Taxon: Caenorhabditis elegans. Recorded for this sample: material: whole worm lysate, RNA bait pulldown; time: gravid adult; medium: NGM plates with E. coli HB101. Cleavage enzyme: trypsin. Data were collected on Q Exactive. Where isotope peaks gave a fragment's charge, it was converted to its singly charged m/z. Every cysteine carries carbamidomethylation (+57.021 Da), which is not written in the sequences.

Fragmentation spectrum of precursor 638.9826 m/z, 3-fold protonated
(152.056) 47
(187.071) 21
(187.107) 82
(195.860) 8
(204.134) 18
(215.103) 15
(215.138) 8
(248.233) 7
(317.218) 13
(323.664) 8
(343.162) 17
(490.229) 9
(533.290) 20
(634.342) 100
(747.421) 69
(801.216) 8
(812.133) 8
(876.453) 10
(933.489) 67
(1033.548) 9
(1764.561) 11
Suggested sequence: DVQFYTEVGEITTDLGK [99%]
Molecular formula: C85H131N19O31; Calculated monoisotopic mass: 1913.9258 Da; Error: +0.1 ppm; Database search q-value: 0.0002; Protein: FACT complex subunit spt-16 (spt-16, Q9N5R9); Residues: 737-753; Observed mass: 1913.926 Da; Order taken from the database: D1-V2, Y5-V8, G9-E10, T13-D14, G16-K17
What each peak is:
(152.056) 47 (n/a)
(187.071) 21 (int GE)
(187.107) 82 (a2)
(195.860) 8 (n/a)
(204.134) 18 (y2)
(215.103) 15 (b2)
(215.138) 8 (int IT)
(248.233) 7 (n/a)
(317.218) 13 (y3)
(323.664) 8 (n/a)
(343.162) 17 (b3)
(490.229) 9 (b4)
(533.290) 20 (y5)
(634.342) 100 (y6)
(747.421) 69 (y7)
(801.216) 8 (n/a)
(812.133) 8 (n/a)
(876.453) 10 (n/a)
(933.489) 67 (y9)
(1033.548) 9 (n/a)
(1764.561) 11 (n/a)